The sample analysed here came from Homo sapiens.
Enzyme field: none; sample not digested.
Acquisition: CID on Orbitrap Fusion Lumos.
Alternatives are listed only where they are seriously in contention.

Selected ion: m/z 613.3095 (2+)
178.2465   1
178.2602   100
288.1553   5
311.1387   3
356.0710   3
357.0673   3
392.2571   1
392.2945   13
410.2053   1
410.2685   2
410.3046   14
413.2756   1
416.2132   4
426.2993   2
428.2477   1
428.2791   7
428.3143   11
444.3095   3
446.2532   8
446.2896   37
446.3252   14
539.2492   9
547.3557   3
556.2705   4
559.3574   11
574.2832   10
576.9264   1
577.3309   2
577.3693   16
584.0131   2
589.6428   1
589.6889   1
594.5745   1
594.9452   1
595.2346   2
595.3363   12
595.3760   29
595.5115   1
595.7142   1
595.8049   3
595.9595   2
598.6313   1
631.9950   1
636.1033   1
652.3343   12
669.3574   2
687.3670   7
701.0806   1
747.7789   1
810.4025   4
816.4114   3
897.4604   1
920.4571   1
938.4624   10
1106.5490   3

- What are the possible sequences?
  YFVELGTQPAT
Posterior probability: 0.99
Could also be: none

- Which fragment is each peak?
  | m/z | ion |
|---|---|
| 288.1553 | y_3 |
| 311.1387 | b_2 |
| 410.2053 | b_3 |
| 416.2132 | y_4 |
| 539.2492 | b_4 |
| 556.2705 | y_6-18 |
| 574.2832 | y_6 |
| 652.3343 | b_5 |
| 669.3574 | y_7-18 |
| 687.3670 | y_7 |
| 810.4025 | b_7 |
| 816.4114 | y_8 |
| 897.4604 | y_9-18 |
| 920.4571 | b_8-18 |
| 938.4624 | b_8 |
| 1106.5490 | b_10 |

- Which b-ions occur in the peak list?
  b2, b3, b4, b5, b7, b8 and b10.